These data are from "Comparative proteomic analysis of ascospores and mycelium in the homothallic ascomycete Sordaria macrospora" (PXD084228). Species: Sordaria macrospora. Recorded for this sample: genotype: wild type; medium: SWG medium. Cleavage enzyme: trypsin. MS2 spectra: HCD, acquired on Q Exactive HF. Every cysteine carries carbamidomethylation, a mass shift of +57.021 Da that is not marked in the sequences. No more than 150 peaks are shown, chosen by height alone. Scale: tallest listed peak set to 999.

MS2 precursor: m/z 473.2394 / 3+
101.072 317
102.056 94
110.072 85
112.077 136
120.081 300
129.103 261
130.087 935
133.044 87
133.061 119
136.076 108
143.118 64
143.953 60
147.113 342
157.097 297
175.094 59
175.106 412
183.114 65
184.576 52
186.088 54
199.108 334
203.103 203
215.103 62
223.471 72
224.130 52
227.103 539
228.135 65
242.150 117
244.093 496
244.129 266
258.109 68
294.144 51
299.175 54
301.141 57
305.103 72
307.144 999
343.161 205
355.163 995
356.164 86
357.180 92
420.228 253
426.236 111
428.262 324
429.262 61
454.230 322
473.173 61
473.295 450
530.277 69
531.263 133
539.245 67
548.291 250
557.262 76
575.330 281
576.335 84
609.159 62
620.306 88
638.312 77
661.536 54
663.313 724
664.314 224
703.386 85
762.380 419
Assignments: 147.113 (y1 +K); 307.144 (y2 +C); 420.228 (y3 +I); 548.291 (y4 +Q); 663.313 (y5 +D); 762.380 (y6 +V); 203.103 (b2 +TT); 557.262 (b5 +PEQ); 129.103 (y1-H2O); 130.087 (y1-NH3); 530.277 (y4-H2O); 531.263 (y4-NH3); 539.245 (b5-H2O); 638.312 (b6-H2O); 175.106 (a2); 199.108 (int(TP)); 215.103 (int(VD)); 227.103 (int(PE)); 228.135 (int(QV)); 242.150 (int(QI)); 244.093 (int(DQ)); 258.109 (int(EQ)); 343.161 (int(VDQ)); 355.163 (int(PEQ)); 357.180 (int(EQV)); 454.230 (int(PEQV)); 101.072 (Q immonium); 102.056 (E immonium); 133.044 (C(cam) immonium); 356.164 (int(PEQ) iso1); 664.314 (y5 iso1)
Candidates, best first:
- TTPEQVVDQICK: 0.99
Chemical formula: C59H100N16O22S
Theoretical neutral mass: 1416.6919 Da
Precursor error: +3.2 ppm
Protein match: Small ribosomal subunit protein uS15 N-terminal domain-containing protein (SMACR_00420, A0A8S8ZUF8)
Taxon: Sordaria macrospora
Stretches of unproven order: P3-Q5